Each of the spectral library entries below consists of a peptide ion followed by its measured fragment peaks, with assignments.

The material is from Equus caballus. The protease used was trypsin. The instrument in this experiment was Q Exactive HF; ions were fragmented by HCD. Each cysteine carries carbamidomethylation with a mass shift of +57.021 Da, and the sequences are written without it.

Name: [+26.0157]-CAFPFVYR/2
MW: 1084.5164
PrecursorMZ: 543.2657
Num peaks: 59
114.037 1
118.032 1
120.081 26 imm. F
133.043 2 imm. C(cam)
136.075 3 imm. Y
139.086 13
142.033 1
158.093 1 y1-NH3
159.059 10 a1
159.091 1
167.081 23
173.129 2
175.119 9 y1
187.053 1 b1
201.123 1
206.092 1
213.069 3
215.048 1
215.085 2
217.134 10 FP-CO internal
228.147 2
228.179 11
230.096 41 a2
230.125 1
235.145 1 VY-CO internal
241.063 3
245.128 9 FP internal
258.091 53 b2
263.139 1 VY internal
321.155 4 y2-NH3
338.182 7 y2
341.190 12 y5^2
344.195 6 PFV internal
348.677 11
377.164 14 a3
405.159 5 b3
414.724 1 y6^2
420.223 3 y3-NH3
435.198 1
437.248 5 y3
452.222 3
463.269 1
561.306 1
584.319 12 y4
599.292 7
664.346 5 y5-NH3
681.372 100 y5
686.378 4
696.194 1
696.346 19
811.418 3 y6-NH3
828.440 43 y6
829.255 1
843.403 1
886.509 1
899.474 4 y7
925.491 2
1057.455 2
1058.445 1
How sure: probable

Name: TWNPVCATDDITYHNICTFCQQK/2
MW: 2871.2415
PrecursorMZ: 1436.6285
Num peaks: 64
197.129 9 PV internal
212.103 16 NP internal
257.161 12 y2-H2O
258.144 16 y2-NH3
260.140 42 a2
275.172 16 y2
288.135 95 b2
289.097 8 CQ internal
294.145 11
301.130 13 WN internal
311.172 32 NPV internal
357.160 36 PVC internal
385.221 15 y3-H2O
386.205 19 y3-NH3
402.178 47 b3
403.232 11 y3
426.179 11
428.197 18 PVCA internal
471.202 9 NPVC internal
499.232 17 b4
529.246 11 PVCAT internal
563.265 50 y4
581.274 11 b5-NH3
598.300 14 b5
644.273 22 PVCATD internal
710.330 28 y5
741.298 11 b6-NH3
758.324 16 b6
759.301 34
811.376 36 y6
829.367 10 b7
872.383 11
873.352 11
955.412 10
971.409 64 y7
1084.493 27 y8
1137.981 21 y18^2
1198.536 58 y9
1227.038 11 y20-H2O^2
1227.537 27 y20-NH3^2
1236.045 100 y20^2
1273.555 14 b11
1284.556 17 y21-NH3^2
1293.068 32 y21^2
1293.566 57 y21^2+i
1318.573 8 y10-NH3
1335.596 72 y10
1372.676 14
1387.585 10
1427.631 9 precursor-H2O^2
1428.125 27 precursor-NH3^2
1498.661 34 y11
1599.709 47 y12
1674.733 11 b14
1675.716 9
1712.796 25 y13
1788.774 11 b15
1827.817 23 y14
1901.852 10 b16
1942.845 16 y15
2043.897 22 y16
2114.933 19 y17
2274.964 19 y18
2471.062 9
How sure: secure